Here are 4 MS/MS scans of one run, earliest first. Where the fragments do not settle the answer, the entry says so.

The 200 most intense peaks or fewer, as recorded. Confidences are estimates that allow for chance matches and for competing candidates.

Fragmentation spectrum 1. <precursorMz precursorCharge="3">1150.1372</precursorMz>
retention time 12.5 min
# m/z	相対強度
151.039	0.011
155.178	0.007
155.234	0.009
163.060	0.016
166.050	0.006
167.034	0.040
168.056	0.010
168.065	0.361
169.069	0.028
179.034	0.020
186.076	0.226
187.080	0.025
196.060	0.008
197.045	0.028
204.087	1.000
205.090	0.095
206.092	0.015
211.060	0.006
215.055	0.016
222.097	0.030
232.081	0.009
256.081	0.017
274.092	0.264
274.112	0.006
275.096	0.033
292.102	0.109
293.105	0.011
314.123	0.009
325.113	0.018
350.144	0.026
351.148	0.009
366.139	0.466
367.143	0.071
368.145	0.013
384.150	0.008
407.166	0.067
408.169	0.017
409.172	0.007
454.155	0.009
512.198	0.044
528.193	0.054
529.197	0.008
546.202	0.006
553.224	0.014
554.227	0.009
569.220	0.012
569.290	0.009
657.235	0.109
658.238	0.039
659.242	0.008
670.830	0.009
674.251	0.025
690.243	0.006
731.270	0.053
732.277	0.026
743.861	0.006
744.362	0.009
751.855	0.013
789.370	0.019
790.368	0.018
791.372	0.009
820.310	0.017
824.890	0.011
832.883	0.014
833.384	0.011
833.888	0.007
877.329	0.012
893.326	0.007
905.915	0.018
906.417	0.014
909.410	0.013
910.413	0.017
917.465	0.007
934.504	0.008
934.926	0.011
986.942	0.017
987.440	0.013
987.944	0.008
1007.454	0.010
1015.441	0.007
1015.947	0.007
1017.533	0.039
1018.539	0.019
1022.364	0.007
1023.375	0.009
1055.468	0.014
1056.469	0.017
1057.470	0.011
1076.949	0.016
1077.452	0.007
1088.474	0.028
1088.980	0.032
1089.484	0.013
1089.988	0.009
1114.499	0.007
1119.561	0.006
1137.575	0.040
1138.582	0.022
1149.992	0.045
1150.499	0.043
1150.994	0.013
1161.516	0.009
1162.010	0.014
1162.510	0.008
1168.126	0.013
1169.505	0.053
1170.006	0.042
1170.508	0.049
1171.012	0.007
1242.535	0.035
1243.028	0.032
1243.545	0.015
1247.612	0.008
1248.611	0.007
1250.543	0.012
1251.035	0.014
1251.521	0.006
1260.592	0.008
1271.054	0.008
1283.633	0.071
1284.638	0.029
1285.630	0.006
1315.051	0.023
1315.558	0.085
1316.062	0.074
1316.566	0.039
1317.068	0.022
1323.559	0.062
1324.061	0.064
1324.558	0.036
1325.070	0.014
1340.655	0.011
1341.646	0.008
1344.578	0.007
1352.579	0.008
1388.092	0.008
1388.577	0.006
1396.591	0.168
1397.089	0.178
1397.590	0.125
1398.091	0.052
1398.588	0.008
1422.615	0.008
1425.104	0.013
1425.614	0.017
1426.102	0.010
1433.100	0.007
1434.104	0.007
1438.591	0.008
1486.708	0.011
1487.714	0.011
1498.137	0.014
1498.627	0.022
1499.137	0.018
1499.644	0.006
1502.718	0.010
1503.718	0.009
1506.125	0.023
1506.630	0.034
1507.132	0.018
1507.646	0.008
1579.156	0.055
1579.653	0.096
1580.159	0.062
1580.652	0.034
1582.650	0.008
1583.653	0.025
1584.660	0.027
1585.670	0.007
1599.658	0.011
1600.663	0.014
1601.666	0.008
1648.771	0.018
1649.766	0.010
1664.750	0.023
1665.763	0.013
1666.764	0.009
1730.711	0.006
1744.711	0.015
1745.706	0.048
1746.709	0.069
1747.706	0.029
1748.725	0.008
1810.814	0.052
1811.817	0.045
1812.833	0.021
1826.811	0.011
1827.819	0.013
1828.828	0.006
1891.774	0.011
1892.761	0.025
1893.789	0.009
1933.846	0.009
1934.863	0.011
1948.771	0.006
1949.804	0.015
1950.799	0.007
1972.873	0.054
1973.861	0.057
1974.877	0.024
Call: QSC[+57.0215]PSGNFTVLWSTC[+57.0215]R carrying about 1549 Da of N-glycan of unsettled composition
Assignment confidence: 90%
Observed mass: 3447.390 Da
Fragment matches: 168.065 HexNAc-2H2O oxonium, 169.069 HexNAc-2H2O oxonium 13C, 186.076 HexNAc-H2O oxonium, 187.080 HexNAc-H2O oxonium 13C, 204.087 HexNAc oxonium, 205.090 HexNAc oxonium 13C, 206.092 HexNAc oxonium 13C2, 274.092 NeuAc-H2O oxonium, 275.096 NeuAc-H2O oxonium 13C, 292.102 NeuAc oxonium, 293.105 NeuAc oxonium 13C, 366.139 HexHexNAc oxonium, 367.143 HexHexNAc oxonium 13C, 368.145 HexHexNAc oxonium 13C2, 528.193 Hex2HexNAc oxonium, 529.197 Hex2HexNAc oxonium 13C, 657.235 HexHexNAcNeuAc oxonium, 658.238 HexHexNAcNeuAc oxonium 13C, 659.242 HexHexNAcNeuAc oxonium 13C2, 731.270 b7, 732.277 b7 13C, 1283.633 y10, 1284.638 y10 13C, 1315.558 Y4^2, 1316.062 Y4^2 13C, 1316.566 Y4^2 13C2, 1317.068 Y4^2 13C3, 1340.655 y11, 1396.591 Y5^2, 1397.089 Y5^2 13C, 1397.590 Y5^2 13C2, 1398.091 Y5^2 13C3

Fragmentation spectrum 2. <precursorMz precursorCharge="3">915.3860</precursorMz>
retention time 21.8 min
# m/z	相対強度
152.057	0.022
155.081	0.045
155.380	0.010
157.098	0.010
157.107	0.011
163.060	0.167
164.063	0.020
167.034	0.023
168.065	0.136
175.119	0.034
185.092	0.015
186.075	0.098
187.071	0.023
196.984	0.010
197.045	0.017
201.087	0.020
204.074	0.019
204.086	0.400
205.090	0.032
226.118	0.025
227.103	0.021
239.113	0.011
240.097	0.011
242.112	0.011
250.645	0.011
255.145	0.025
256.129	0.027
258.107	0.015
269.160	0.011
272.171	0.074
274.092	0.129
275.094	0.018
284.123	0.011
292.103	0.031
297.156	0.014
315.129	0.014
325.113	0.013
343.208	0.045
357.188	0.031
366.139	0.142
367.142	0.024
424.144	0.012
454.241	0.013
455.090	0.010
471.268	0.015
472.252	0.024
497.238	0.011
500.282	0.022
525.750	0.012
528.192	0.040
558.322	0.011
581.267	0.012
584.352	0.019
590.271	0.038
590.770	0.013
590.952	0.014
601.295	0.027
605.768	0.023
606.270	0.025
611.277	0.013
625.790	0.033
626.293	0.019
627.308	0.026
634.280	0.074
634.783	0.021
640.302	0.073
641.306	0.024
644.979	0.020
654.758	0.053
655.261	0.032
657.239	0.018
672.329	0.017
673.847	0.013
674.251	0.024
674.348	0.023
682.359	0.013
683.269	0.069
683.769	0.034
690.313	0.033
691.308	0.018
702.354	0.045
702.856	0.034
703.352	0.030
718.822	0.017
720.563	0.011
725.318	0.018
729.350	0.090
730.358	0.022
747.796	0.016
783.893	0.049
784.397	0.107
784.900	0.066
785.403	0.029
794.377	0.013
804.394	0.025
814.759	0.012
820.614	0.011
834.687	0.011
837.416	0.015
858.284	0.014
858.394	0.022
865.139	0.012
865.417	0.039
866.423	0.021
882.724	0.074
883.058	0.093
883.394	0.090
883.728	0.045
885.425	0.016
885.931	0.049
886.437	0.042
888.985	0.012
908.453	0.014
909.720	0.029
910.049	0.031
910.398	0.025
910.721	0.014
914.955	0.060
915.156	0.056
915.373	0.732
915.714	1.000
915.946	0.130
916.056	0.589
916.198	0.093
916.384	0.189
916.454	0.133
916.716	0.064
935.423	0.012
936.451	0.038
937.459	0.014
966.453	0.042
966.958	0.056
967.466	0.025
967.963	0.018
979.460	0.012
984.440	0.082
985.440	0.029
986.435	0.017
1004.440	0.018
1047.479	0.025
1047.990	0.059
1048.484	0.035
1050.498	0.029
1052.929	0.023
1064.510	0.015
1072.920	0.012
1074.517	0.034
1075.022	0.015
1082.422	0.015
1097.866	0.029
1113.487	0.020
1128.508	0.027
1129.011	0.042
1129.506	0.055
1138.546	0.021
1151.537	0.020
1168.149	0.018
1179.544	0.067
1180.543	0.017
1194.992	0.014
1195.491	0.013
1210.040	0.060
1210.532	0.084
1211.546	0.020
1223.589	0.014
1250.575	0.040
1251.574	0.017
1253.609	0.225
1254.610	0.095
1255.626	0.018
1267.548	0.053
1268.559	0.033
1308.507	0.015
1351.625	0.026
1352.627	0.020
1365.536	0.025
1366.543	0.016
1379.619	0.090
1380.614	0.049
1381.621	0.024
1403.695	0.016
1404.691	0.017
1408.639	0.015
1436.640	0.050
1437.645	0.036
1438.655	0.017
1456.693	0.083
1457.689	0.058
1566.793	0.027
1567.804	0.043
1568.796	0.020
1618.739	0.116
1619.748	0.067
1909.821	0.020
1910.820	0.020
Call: EMSKNYTPEVAEK carrying about 1216 Da of N-glycan of unsettled composition, taking the precursor as the M+2 isotope peak
Assignment confidence: 90%
Observed mass: 2743.136 Da
Fragment matches: 168.065 HexNAc-2H2O oxonium, 186.075 HexNAc-H2O oxonium, 204.086 HexNAc oxonium, 205.090 HexNAc oxonium 13C, 366.139 HexHexNAc oxonium, 367.142 HexHexNAc oxonium 13C, 528.192 Hex2HexNAc oxonium, 590.271 b5, 625.790 b11^2, 626.293 b11^2 13C, 690.313 b12^2, 936.451 y8, 937.459 y8 13C, 966.453 Y2^2, 966.958 Y2^2 13C, 967.466 Y2^2 13C2, 967.963 Y2^2 13C3, 1047.479 Y3^2, 1047.990 Y3^2 13C, 1048.484 Y3^2 13C2, 1050.498 y9, 1128.508 Y4^2, 1129.011 Y4^2 13C, 1129.506 Y4^2 13C2, 1151.537 a10, 1179.544 b10, 1180.543 b10 13C, 1250.575 b11, 1251.574 b11 13C, 1351.625 a12, 1352.627 a12 13C, 1379.619 b12, 1380.614 b12 13C, 1381.621 b12 13C2

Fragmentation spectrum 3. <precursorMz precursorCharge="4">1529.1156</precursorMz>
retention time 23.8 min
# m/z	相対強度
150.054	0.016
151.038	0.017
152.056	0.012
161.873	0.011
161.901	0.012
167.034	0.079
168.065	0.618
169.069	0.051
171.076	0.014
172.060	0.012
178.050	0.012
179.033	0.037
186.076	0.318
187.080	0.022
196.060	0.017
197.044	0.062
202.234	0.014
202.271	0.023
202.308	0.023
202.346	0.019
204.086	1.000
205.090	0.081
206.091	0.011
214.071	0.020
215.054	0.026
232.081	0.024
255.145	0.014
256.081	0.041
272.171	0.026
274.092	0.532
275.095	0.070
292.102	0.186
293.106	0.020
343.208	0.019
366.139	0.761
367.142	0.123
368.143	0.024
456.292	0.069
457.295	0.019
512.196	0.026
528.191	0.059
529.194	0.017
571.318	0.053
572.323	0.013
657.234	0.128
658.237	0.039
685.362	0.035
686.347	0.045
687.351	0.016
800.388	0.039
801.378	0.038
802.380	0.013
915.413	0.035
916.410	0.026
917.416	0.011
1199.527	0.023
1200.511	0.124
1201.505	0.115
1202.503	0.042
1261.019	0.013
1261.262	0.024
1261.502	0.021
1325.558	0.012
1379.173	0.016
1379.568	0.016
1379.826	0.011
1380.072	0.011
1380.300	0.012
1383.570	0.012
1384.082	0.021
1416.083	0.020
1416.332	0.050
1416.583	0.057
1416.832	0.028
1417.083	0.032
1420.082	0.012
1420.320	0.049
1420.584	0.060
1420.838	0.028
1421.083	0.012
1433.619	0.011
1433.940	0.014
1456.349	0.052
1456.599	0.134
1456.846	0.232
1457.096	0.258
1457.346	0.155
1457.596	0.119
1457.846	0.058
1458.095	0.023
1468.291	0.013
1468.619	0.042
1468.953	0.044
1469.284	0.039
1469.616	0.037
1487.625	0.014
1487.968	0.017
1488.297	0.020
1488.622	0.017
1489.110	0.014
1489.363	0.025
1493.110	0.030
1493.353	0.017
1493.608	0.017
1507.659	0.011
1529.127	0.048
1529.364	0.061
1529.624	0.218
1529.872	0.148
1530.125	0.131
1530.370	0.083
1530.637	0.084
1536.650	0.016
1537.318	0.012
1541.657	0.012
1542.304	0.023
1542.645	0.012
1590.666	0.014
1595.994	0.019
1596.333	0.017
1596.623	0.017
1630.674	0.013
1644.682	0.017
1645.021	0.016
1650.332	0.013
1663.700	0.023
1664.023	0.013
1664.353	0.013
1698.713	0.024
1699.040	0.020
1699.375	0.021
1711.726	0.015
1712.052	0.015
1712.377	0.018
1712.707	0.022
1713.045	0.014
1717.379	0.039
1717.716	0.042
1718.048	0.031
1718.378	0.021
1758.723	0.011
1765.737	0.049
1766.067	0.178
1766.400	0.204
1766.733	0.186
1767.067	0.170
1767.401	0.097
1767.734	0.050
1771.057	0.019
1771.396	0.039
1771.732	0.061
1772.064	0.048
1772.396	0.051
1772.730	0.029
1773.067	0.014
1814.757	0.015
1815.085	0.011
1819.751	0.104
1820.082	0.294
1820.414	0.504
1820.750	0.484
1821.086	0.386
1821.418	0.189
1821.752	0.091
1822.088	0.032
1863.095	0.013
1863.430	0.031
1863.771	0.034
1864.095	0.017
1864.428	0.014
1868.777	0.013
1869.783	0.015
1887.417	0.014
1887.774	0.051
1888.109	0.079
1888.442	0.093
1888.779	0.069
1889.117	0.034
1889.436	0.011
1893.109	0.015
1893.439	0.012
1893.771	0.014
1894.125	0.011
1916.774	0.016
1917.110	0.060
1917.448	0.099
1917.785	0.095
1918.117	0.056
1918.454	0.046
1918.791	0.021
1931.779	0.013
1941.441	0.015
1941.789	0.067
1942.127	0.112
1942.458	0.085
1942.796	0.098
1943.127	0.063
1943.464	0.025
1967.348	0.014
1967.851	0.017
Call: no confident match
Observed mass: 6112.433 Da

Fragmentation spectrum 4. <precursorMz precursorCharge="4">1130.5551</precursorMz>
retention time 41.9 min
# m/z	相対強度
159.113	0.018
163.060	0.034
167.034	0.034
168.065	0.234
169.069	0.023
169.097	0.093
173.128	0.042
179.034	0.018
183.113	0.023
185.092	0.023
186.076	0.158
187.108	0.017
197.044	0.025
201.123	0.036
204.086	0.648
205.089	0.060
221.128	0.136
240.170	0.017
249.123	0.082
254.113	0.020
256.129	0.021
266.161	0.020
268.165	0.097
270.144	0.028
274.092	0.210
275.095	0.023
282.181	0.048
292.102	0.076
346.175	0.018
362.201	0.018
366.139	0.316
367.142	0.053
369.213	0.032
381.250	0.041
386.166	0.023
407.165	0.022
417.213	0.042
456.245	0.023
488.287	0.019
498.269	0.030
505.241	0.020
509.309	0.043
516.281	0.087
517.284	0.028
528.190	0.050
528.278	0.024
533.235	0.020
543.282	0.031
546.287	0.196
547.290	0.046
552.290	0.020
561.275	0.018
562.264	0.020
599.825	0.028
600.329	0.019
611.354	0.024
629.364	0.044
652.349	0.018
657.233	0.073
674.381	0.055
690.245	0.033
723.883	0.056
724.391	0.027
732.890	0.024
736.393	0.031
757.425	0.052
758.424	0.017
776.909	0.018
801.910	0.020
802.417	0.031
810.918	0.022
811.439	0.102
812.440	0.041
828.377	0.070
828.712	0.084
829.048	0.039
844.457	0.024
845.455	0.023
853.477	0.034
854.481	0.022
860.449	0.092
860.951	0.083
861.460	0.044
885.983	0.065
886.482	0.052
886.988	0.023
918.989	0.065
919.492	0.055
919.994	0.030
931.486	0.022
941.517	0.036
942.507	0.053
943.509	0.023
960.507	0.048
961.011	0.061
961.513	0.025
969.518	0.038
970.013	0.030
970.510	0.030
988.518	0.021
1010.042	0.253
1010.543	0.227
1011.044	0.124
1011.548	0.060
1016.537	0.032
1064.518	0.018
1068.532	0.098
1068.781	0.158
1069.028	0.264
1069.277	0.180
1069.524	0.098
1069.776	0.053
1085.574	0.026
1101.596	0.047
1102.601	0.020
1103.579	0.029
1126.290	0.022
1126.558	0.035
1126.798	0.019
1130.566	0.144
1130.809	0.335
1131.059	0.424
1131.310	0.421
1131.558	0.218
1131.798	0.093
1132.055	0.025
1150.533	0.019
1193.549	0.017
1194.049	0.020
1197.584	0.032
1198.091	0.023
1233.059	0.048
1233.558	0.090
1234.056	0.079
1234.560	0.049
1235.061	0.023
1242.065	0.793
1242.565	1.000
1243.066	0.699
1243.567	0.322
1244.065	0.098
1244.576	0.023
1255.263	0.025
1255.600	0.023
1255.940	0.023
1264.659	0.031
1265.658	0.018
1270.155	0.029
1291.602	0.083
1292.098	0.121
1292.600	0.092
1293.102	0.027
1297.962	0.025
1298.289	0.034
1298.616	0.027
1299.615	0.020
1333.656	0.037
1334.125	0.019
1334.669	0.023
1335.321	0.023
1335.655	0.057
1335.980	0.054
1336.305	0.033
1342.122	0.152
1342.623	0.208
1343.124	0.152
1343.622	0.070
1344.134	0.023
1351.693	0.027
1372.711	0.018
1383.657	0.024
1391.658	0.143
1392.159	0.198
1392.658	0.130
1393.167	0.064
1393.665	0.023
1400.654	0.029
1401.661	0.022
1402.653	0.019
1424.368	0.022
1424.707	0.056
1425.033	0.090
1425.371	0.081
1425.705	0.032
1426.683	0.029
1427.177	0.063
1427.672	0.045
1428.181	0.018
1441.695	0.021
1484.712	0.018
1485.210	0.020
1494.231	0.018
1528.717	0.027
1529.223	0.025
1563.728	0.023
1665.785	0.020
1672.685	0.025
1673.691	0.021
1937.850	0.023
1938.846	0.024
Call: unknown
Observed mass: 4518.191 Da

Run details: Digestion protease: trypsin. How were the ions fragmented? By HCD.